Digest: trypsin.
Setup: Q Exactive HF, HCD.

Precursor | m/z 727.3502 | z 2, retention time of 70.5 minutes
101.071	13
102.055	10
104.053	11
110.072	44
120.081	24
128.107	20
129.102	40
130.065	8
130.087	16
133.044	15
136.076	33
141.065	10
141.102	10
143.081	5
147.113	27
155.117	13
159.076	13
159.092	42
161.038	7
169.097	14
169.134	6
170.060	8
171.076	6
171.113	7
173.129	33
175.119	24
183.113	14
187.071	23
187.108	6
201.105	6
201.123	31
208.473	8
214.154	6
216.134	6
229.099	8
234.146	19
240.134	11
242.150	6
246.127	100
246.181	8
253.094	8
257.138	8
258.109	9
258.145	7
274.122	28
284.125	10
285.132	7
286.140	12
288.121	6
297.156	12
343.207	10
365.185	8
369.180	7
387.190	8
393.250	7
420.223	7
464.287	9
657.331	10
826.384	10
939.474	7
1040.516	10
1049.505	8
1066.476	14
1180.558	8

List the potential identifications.
C[Carbamidomethyl]LMDDAGQVAFVK
Est. probability: 0.99

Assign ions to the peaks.
y1 +K = 147.113, y2 +V = 246.181, y3 +F = 393.250, y4 +A = 464.287, y11 = 1180.558, b2 +C[Carbamidomethyl]L = 274.122, y1-H2O = 129.102, y1-NH3 = 130.087, a1 = 133.044, a2 = 246.127, imm. Q = 101.071, imm. M = 104.053, imm. F = 120.081